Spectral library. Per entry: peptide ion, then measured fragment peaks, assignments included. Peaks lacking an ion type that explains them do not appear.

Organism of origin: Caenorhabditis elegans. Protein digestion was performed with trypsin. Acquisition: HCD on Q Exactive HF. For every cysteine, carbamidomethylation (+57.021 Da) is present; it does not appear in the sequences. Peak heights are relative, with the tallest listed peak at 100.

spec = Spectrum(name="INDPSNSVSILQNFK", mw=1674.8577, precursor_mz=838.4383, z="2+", peakList=[(120.0805, 48, "immonium F"), (129.1024, 15, "y(1)-H2O"), (130.0863, 17, "y(1)-NH3"), (147.1126, 22, "y(1)"), (157.0968, 16, "internal PS-CO"), (183.1124, 12, "internal SI-H2O"), (185.0921, 19, "internal PS"), (201.1227, 12, "internal SI"), (228.1339, 45, "b(2)"), (230.0773, 21, "internal ND"), (281.1256, 13, "internal PSN-H2O"), (299.1353, 18, "internal PSN"), (343.1611, 52, "b(3)"), (408.2252, 24, "y(3)"), (519.2565, 16, "y(4)-NH3"), (536.2836, 33, "y(4)"), (649.3677, 43, "y(5)"), (667.3593, 18, "y(12)++"), (762.4523, 14, "y(6)"), (849.4830, 100, "y(7)"), (948.5471, 17, "y(8)"), (1035.5809, 43, "y(9)"), (1333.6976, 50, "y(12)"), (1448.7236, 14, "y(13)")])
Reliability: 0.99

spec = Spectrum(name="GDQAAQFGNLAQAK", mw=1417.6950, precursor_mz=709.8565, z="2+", peakList=[(101.0712, 100, "immonium Q"), (120.0811, 56, "immonium F"), (129.1026, 19, "y(1)-H2O"), (145.0609, 15, "a(2)"), (147.1120, 16, "y(1)"), (301.1142, 51, "b(3)"), (372.1501, 27, "b(4)"), (417.2443, 23, "y(4)"), (701.3911, 88, "y(7)"), (848.4621, 78, "y(8)"), (976.5237, 25, "y(9)"), (1047.5565, 50, "y(10)")])
Reliability: 0.99